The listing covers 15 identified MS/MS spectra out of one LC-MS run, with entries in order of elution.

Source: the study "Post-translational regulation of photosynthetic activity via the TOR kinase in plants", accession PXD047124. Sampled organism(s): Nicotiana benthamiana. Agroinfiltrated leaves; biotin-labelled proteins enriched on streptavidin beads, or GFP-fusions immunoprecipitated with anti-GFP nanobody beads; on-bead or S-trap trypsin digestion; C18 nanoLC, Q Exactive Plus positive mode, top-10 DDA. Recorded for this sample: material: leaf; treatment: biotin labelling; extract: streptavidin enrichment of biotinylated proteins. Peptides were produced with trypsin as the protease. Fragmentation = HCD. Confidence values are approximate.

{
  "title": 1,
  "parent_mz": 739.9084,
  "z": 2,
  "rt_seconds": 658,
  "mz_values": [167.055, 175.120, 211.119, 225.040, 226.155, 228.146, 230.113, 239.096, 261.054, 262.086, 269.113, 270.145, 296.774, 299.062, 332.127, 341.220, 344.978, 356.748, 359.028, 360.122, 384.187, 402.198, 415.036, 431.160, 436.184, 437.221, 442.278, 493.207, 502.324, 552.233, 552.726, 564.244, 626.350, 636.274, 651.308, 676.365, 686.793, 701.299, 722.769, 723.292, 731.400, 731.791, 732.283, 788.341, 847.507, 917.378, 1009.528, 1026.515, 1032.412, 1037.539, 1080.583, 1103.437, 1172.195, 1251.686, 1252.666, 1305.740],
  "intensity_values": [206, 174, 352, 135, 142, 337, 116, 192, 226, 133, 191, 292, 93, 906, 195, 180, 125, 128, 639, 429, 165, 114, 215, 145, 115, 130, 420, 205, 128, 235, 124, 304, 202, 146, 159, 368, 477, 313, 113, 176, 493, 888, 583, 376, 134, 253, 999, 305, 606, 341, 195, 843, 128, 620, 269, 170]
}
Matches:
1. ARPKPQTEEPIGR (90%)
Mods: none; Formula: C63H107N21O20; Calculated mass: 1477.8001 Da
Peak identities:
ion	m/z
y1	175.12
y4	442.28
y9	1026.52
y11	1251.69
y11²⁺	626.35
b2	228.15
b9	1037.54
b2-NH3	211.12
parent-NH3²⁺	731.40

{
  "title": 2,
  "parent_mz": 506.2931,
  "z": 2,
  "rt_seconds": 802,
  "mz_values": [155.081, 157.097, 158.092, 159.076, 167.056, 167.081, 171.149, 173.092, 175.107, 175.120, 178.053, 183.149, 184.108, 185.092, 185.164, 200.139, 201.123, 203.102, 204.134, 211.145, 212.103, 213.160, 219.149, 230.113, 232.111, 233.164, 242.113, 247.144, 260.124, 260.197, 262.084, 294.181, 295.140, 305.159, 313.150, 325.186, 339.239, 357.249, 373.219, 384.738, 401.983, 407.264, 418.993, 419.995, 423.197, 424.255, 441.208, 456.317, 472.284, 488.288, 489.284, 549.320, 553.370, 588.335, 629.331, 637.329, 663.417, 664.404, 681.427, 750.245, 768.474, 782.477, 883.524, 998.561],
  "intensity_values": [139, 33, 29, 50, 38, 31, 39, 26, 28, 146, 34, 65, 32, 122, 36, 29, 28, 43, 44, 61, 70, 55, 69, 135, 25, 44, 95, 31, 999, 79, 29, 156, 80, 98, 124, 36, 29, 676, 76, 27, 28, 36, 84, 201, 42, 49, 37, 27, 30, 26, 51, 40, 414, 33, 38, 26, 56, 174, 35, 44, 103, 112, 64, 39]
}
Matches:
1. GATTQPVPLK (99%)
Mods: none; Formula: C45H78N12O14; Calculated mass: 1010.5760 Da
Peak identities:
ion	m/z
y2	260.20
y3	357.25
y4	456.32
y5	553.37
y6	681.43
y7	782.48
y8	883.52
b3	230.11
y3-H2O	339.24
y6-NH3	664.40
b3-H2O	212.10
b4-H2O	313.15
b5-H2O	441.21
b7-H2O	637.33
internal PVP	294.18
internal QPV	325.19
internal PVPL	407.26

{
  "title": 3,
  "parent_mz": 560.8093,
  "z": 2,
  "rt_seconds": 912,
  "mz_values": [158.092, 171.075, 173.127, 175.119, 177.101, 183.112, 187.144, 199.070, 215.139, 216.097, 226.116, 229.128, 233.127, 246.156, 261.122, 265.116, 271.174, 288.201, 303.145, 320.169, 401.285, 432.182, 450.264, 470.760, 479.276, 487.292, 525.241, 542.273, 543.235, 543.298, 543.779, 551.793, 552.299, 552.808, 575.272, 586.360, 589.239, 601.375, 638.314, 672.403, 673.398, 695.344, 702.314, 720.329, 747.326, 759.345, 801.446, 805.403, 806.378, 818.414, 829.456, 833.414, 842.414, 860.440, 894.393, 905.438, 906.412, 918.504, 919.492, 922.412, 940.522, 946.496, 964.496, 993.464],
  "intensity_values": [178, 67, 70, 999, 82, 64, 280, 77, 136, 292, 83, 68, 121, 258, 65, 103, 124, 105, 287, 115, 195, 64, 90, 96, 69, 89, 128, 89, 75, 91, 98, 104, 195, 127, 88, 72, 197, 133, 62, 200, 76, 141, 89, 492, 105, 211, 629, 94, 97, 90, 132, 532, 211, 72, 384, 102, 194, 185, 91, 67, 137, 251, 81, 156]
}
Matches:
1. YREAAEIIR (99%)
Mods: none; Formula: C49H81N15O15; Calculated mass: 1119.6037 Da
Peak identities:
ion	m/z
y1	175.12
y2	288.20
y3	401.29
y6	672.40
y7	801.45
y8²⁺	479.28
b2	320.17
b6	720.33
b7	833.41
b8	946.50
y1-NH3	158.09
y2-NH3	271.17
y8-NH3	940.52
y8-NH3²⁺	470.76
b2-NH3	303.15
b3-NH3	432.18
b6-H2O	702.31
a8	918.50
parent-NH3²⁺	552.30

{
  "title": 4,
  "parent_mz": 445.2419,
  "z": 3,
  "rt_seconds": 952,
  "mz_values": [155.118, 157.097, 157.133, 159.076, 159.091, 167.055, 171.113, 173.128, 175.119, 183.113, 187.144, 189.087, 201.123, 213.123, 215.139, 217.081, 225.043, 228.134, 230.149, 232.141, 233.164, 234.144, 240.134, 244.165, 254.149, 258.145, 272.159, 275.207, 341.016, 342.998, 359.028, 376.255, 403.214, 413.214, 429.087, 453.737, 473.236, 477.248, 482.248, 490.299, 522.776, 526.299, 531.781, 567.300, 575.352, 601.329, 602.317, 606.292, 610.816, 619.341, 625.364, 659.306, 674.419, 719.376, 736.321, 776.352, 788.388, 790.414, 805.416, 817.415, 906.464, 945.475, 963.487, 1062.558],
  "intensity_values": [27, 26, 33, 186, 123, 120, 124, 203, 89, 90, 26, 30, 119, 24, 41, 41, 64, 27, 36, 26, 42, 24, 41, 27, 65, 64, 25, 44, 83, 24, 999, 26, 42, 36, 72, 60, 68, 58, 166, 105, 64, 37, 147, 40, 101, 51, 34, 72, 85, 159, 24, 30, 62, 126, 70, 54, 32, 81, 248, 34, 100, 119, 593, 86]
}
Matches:
1. LSAVGTWENTKK (99%)
Mods: none; Formula: C59H96N16O19; Calculated mass: 1332.7038 Da
Peak identities:
ion	m/z
y2	275.21
y3	376.26
y4	490.30
y5	619.34
y6	805.42
y6²⁺	403.21
y7	906.46
y7²⁺	453.74
y8	963.49
y8²⁺	482.25
y9	1062.56
y9²⁺	531.78
y10²⁺	567.30
y11²⁺	610.82
b2	201.12
b3	272.16
y5-H2O	601.33
y5-NH3	602.32
y6-NH3	788.39
y8-H2O	945.48
y9-H2O²⁺	522.78
b2-H2O	183.11
b3-H2O	254.15
a2	173.13
a3	244.17
internal VG	157.10
internal SA	159.08
internal AV	171.11
internal AVG	228.13
internal TK	230.15
internal SAV-H2O	240.13
internal SAV	258.15
internal ENTK	473.24
immonium W	159.09

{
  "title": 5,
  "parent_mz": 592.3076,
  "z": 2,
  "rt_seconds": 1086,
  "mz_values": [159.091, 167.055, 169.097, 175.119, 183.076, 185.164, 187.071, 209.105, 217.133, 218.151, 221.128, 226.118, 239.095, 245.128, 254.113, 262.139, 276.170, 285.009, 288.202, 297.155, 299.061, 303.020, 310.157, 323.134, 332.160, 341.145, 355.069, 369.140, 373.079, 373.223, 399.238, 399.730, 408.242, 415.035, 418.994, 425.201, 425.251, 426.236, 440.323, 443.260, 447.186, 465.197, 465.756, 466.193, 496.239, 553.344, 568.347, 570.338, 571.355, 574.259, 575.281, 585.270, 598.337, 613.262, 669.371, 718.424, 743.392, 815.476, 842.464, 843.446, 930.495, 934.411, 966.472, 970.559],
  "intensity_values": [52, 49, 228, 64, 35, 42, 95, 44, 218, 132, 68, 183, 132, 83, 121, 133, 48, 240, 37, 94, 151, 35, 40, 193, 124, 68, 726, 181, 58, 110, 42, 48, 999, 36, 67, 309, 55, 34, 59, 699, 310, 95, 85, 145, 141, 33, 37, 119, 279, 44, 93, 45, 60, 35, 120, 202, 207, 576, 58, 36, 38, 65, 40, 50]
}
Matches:
1. (-17.03)-QAADPFKPQAK (99%)
Mods: cyclisation to pyroglutamate on the N-terminus; Formula: C54H82N14O16; Calculated mass: 1182.6033 Da
Peak identities:
ion	m/z
y2	218.15
y4	443.26
y5	571.36
y6	718.42
y7	815.48
y7²⁺	408.24
y8	930.50
y8²⁺	465.76
b2	183.08
b3	254.11
b4	369.14
b5	466.19
b6	613.26
b9	966.47
y4-H2O	425.25
y4-NH3	426.24
y7-NH3²⁺	399.73
a3	226.12
a4	341.15
a6	585.27
internal AD	187.07
internal PF-CO	217.13
internal PF	245.13
internal FK	276.17
internal PQA	297.16
internal PFK	373.22
internal PFKPQ	598.34
internal PFKPQA	669.37

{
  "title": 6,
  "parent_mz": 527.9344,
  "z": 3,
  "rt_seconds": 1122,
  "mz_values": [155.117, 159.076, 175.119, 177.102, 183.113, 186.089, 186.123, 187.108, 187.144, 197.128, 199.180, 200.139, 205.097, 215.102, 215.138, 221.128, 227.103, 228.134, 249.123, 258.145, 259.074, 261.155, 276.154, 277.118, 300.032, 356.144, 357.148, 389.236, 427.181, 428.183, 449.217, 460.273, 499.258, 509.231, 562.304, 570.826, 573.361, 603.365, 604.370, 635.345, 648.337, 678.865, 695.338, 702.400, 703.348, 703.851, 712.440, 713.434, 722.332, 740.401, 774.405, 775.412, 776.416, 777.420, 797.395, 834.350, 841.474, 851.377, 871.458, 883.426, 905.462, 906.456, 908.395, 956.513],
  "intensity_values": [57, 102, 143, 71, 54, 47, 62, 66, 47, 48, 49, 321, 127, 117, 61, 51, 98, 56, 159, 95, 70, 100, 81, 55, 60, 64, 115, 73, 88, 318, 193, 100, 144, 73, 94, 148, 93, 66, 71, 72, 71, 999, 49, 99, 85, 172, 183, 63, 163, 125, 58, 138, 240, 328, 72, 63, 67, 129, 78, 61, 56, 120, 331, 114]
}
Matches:
1. GTQNDHNLEIALEK (90%)
Mods: none; Formula: C66H108N20O25; Calculated mass: 1580.7794 Da
Peak identities:
ion	m/z
y2	276.15
y3	389.24
y4	460.27
y5	573.36
y6	702.40
y11²⁺	648.34
b2	159.08
y2-H2O	258.15
y12-H2O²⁺	703.35
y12-NH3²⁺	703.85

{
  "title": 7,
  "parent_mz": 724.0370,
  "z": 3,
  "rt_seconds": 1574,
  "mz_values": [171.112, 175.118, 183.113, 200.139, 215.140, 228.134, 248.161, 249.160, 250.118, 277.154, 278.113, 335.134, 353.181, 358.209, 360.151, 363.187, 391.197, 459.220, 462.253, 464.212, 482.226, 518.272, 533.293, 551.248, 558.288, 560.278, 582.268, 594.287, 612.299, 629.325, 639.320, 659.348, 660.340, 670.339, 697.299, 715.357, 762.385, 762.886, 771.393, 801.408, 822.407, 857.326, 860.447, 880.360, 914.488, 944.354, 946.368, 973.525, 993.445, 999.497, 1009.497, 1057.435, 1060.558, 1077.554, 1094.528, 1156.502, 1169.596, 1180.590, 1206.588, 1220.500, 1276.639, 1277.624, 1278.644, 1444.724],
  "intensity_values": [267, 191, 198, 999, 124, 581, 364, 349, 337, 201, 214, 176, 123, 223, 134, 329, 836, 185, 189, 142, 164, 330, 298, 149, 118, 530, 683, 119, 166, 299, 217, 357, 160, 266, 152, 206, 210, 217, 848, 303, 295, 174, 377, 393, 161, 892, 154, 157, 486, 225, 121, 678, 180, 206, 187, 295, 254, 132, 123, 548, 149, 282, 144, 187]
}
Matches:
1. TSGNVVAPPASESLNNVAVDTK (99%)
Mods: none; Formula: C91H152N26O35; Calculated mass: 2169.0913 Da
Peak identities:
ion	m/z
y2	248.16
y3	363.19
y4	462.25
y5	533.29
y8	860.45
y9	973.53
y10	1060.56
y12	1276.64
y14	1444.72
y15²⁺	771.39
b4	360.15
b5	459.22
b6	558.29
b7	629.33
y15-H2O²⁺	762.39
y15-NH3²⁺	762.89
b7-NH3	612.30
internal PPAS	353.18
internal PPASE	482.23

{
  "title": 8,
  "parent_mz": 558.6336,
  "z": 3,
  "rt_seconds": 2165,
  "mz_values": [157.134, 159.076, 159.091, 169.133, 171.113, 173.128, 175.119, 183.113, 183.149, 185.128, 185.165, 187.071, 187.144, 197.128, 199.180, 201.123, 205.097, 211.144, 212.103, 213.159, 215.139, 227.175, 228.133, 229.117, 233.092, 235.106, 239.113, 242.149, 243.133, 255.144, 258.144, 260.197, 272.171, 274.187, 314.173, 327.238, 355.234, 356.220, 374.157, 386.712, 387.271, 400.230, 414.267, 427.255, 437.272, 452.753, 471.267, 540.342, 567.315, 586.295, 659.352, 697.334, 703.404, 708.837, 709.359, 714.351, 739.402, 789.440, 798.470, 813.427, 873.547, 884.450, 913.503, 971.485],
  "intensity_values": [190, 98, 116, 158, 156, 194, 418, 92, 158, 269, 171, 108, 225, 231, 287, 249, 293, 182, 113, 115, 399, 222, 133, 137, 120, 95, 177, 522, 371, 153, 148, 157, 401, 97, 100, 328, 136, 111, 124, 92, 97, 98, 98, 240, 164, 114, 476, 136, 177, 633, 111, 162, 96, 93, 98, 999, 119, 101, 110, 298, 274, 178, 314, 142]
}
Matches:
1. LELAIYSAVQDAQPR (99%)
Mods: none; Formula: C74H120N20O24; Calculated mass: 1672.8784 Da
Peak identities:
ion	m/z
y1	175.12
y2	272.17
y3	400.23
y4	471.27
y5	586.30
y6	714.35
y7	813.43
y8	884.45
y9	971.49
b2	243.13
b3	356.22
b4	427.26
b5	540.34
b6	703.40
y2-NH3	255.14
y6-NH3	697.33
a2	215.14
internal LA-CO	157.13
internal SA	159.08
internal AV	171.11
internal LA	185.13
internal DA	187.07
internal VQ	228.13
internal SAV	258.14
internal ELA	314.17

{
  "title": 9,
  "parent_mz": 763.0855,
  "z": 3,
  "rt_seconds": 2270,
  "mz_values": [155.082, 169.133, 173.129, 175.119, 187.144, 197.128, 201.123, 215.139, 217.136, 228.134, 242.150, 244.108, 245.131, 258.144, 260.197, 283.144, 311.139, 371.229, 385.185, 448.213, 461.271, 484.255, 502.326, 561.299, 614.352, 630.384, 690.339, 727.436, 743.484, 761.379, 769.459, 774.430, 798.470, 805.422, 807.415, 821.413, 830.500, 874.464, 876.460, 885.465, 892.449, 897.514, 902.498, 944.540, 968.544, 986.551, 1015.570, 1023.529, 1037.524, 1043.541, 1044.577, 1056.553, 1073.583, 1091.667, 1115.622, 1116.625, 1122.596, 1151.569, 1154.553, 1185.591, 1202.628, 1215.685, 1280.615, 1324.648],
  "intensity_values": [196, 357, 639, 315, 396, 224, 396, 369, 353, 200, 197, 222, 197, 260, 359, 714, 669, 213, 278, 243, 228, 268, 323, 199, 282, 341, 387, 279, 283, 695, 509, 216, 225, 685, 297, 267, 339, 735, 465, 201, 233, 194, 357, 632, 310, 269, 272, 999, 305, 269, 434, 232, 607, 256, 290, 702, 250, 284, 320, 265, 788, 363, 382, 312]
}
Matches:
1. LKEATALATSVEENSLQLELK (99%)
Mods: none; Formula: C99H171N25O36; Calculated mass: 2286.2319 Da
Peak identities:
ion	m/z
y2	260.20
y4	502.33
y5	630.38
y7	830.50
y8	944.54
y9	1073.58
y10	1202.63
y19²⁺	1023.53
b3	371.23
b6	614.35
b7	727.44
b8	798.47
b10	986.55
y9-NH3	1056.55
y10-NH3	1185.59
b10-H2O	968.54

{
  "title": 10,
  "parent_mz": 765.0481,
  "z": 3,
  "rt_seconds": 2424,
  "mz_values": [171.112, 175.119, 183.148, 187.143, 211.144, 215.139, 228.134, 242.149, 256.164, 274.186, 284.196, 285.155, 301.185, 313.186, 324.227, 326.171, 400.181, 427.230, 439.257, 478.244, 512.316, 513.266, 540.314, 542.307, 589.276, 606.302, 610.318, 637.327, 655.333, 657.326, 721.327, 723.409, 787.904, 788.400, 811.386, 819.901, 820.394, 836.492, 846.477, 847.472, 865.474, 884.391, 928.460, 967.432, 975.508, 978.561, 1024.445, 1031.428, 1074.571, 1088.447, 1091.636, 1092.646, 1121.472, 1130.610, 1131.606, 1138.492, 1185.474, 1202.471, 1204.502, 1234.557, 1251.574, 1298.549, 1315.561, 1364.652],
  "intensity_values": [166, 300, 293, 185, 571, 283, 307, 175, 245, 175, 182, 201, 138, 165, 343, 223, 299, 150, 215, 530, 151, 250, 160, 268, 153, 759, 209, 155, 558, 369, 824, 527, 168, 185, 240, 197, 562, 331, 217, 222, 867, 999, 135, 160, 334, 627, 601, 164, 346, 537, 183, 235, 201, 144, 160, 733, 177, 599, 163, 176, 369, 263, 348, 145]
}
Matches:
1. AALGGGLDPLLLNGM(+15.99)YDQGM(+15.99)VR (99%)
Mods: oxidation on M15 and oxidation on M20; Formula: C98H161N27O32S2; Calculated mass: 2292.1242 Da
Peak identities:
ion	m/z
y1	175.12
y2	274.19
y4	478.24
y5	606.30
y6	721.33
y7	884.39
y8	1031.43
y9	1088.45
y11	1315.56
y14²⁺	819.90
b3	256.16
b4	313.19
b6	427.23
b7	540.31
b8	655.33
b10	865.47
b11	978.56
b12	1091.64
y5-CH4SO	542.31
y5-NH3	589.28
y6-CH4SO	657.33
y7-CH4SO	820.39
y8-CH4SO	967.43
y9-CH4SO	1024.45
y10-CH4SO	1138.49
y10-NH3	1185.47
y11-CH4SO	1251.57
y11-NH3	1298.55
y12-CH4SO	1364.65
y14-CH4SO²⁺	787.90
y14-NH3²⁺	811.39
b8-H2O	637.33
b10-H2O	847.47
a7	512.32
internal LG	171.11
internal PL-CO	183.15
internal PL	211.14
internal LN	228.13
internal ALG	242.15
internal LNG	285.16
internal PLL	324.23
internal LDP	326.17
internal LDPL	439.26
y14-CH4SO²⁺+i	788.40
b12+i	1092.65

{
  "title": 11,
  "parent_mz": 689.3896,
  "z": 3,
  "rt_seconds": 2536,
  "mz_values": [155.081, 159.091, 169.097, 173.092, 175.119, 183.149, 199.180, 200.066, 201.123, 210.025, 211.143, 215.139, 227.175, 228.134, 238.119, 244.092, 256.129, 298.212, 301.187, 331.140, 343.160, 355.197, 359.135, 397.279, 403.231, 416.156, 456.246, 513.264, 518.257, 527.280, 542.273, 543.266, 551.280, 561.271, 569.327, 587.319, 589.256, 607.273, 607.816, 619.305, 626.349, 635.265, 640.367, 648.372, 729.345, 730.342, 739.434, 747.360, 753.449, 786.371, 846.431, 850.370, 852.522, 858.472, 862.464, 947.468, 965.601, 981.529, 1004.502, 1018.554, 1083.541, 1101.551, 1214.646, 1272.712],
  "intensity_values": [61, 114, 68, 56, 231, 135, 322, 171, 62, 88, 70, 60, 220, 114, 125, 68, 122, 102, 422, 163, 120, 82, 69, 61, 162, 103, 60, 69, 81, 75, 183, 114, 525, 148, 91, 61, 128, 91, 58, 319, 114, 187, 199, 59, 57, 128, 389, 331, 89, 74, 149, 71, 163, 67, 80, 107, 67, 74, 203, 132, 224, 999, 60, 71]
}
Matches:
1. LIAVDQVLLPGTVQTDIDR (99%)
Mods: none; Formula: C91H156N24O30; Calculated mass: 2065.1419 Da
Peak identities:
ion	m/z
y1	175.12
y3	403.23
y4	518.26
y5	619.31
y6	747.36
y7	846.43
y8	947.47
y9	1004.50
y10	1101.55
y10²⁺	551.28
y11	1214.65
y11²⁺	607.82
b2	227.18
b3	298.21
b4	397.28
b6	640.37
b7	739.43
b8	852.52
b9	965.60
y6-H2O	729.35
y6-NH3	730.34
y10-H2O	1083.54
y10-H2O²⁺	542.27
a2	199.18
internal PG	155.08
internal LP-CO	183.15
internal TV	201.12
internal LP	211.14
internal QV	228.13
internal PGT-H2O	238.12
internal DQ	244.09
internal PGT	256.13
internal VDQ	343.16
internal PGTV	355.20
internal DQVL	456.25

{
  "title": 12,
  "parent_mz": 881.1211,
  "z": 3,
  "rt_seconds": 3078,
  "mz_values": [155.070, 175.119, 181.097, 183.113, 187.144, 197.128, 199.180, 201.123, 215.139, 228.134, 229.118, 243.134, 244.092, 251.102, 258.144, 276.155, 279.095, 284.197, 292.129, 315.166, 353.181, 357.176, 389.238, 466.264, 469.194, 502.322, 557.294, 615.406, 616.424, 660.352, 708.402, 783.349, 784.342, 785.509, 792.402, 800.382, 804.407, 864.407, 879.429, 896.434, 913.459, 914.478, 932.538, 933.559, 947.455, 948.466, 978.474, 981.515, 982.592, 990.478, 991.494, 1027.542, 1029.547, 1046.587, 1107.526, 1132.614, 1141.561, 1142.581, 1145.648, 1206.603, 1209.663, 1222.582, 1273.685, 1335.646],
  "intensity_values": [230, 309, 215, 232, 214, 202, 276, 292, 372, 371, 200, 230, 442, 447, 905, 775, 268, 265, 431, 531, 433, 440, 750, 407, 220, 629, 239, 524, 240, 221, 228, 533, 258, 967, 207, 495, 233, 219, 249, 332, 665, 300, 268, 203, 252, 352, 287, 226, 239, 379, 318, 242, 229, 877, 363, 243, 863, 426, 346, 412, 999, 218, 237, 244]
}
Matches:
1. LSNLENELLDYQYNM(+15.99)GLLLIEK (99%)
Mods: oxidation on M15; Formula: C118H189N27O39S; Calculated mass: 2640.3357 Da
Peak identities:
ion	m/z
y2	276.16
y3	389.24
y4	502.32
y5	615.41
y7	785.51
y8	932.54
y9	1046.59
y10	1209.66
b2	201.12
b3	315.17
b5	557.29
b7	800.38
b8	913.46
b10	1141.56
y2-H2O	258.14
y9-CH4SO	982.59
y9-NH3	1029.55
y10-CH4SO	1145.65
y11-H2O²⁺	660.35
b2-H2O	183.11
b7-NH3	783.35
b8-NH3	896.43
internal LE-CO	215.14
internal NL	228.13
internal LD	229.12
internal LE	243.13
internal EN	244.09
internal DY-CO	251.10
internal DY	279.10
internal GLL	284.20
internal YQ	292.13
internal NLE	357.18

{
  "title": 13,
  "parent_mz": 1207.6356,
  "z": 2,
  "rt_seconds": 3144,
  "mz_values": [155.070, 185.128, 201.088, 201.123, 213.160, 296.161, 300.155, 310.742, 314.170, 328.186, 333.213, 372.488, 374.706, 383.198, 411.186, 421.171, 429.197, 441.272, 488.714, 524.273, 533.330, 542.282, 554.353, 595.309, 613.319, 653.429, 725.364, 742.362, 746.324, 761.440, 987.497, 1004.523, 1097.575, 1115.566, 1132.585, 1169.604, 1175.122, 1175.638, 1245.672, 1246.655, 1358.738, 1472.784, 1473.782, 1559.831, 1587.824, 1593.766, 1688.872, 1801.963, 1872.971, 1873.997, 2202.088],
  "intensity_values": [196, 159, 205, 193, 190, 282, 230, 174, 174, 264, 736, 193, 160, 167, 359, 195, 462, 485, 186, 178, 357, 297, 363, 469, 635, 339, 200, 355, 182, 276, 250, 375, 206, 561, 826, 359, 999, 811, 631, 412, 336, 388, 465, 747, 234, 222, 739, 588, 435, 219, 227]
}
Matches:
1. EALDLALESNLIQQDLDSISVK (99%)
Mods: none; Formula: C104H176N26O39; Calculated mass: 2413.2588 Da
Peak identities:
ion	m/z
y3	333.21
y5	533.33
y7	761.44
y9	1004.52
y10	1132.59
y11	1245.67
y12	1358.74
y13	1472.78
y14	1559.83
y15	1688.87
y16	1801.96
y17	1872.97
b2	201.09
b3	314.17
b4	429.20
b5	542.28
b6	613.32
b11	1169.60
y9-NH3	987.50
y10-NH3	1115.57
b3-H2O	296.16
b4-H2O	411.19
b5-H2O	524.27
b6-H2O	595.31
internal AL	185.13
internal SI	201.12
internal ALD	300.16
y13+i	1473.78

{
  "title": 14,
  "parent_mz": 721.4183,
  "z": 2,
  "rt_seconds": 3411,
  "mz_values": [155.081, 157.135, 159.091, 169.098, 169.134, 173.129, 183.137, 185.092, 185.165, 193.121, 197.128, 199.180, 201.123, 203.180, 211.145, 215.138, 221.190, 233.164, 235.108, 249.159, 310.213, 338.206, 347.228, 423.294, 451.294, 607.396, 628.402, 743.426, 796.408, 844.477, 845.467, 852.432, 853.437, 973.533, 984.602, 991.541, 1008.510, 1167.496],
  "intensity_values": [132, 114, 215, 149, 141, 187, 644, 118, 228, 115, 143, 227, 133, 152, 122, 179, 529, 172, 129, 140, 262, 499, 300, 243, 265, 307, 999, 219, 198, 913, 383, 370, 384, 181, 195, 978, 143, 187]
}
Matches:
1. (-17.03)-QLIIFTDPALSLK (99%)
Mods: cyclisation to pyroglutamate on the N-terminus; Formula: C69H112N14O19; Calculated mass: 1440.8228 Da
Peak identities:
ion	m/z
y3	347.23
y6	628.40
y7	743.43
y8	844.48
y9	991.54
b3	338.21
b4	451.29
y9-H2O	973.53
a2	197.13
a3	310.21
a4	423.29
internal PA	169.10
internal LS-CO	173.13
internal LS	201.12

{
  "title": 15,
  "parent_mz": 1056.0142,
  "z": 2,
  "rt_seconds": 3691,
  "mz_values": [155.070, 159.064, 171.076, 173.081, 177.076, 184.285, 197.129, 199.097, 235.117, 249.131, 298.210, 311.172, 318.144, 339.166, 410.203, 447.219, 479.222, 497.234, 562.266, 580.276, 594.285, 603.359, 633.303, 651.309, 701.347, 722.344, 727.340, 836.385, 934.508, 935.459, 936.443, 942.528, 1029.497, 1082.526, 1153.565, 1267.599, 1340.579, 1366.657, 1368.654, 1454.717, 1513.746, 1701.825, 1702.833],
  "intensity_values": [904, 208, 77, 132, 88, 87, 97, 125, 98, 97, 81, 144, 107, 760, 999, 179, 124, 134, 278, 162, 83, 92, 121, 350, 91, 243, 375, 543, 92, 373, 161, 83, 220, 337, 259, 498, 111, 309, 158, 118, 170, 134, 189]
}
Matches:
1. (-17.03)-QNLASTFVNAFVNAGFGQDK (99%)
Mods: cyclisation to pyroglutamate on the N-terminus; Formula: C95H139N25O30; Calculated mass: 2110.0120 Da
Peak identities:
ion	m/z
y4	447.22
y5	594.29
y6	651.31
y7	722.34
y8	836.39
y9	935.46
y10	1082.53
y11	1153.57
y12	1267.60
y13	1366.66
y14	1513.75
y16	1701.83
b3	339.17
b4	410.20
b5	497.23
b10	1029.50
y6-H2O	633.30
b5-H2O	479.22
b6-H2O	580.28
b7-H2O	727.34
a3	311.17
y16+i	1702.83